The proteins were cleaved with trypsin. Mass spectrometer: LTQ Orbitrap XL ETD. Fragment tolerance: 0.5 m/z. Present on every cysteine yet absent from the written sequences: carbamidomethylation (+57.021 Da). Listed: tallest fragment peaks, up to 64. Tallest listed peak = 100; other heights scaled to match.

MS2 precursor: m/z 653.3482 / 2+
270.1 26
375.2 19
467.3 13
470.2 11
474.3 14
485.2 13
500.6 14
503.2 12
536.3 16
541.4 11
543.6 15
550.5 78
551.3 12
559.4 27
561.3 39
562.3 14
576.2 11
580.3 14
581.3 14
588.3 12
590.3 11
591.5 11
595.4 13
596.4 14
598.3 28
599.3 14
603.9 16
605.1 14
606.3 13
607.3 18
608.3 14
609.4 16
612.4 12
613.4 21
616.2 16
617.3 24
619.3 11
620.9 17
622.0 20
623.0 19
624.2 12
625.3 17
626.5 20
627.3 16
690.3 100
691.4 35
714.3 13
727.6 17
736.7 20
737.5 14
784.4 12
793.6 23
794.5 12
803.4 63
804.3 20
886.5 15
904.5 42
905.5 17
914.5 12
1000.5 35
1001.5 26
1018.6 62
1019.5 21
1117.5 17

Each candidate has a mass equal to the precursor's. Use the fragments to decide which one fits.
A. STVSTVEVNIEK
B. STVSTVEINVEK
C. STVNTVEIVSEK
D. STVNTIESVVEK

D = STVNTIESVVEK. How many b and y ions does each candidate match? 7 for A, 5 for B, 7 for C and 12 for D.

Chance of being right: 0.99
Ion assignments: [(690.3, "y6"), (550.5, "y10-18^2+"), (803.4, "y7"), (1018.6, "y9"), (904.5, "y8"), (561.3, "y5"), (691.4, "y6 isotope"), (598.3, "b6-18"), (559.4, "y10^2+"), (270.1, "b3-18"), (1019.5, "y9 isotope"), (804.3, "y7 isotope"), (375.2, "y3"), (905.5, "y8 isotope"), (1117.5, "y10"), (474.3, "y4"), (562.3, "y5 isotope"), (485.2, "b5-18"), (503.2, "b5")]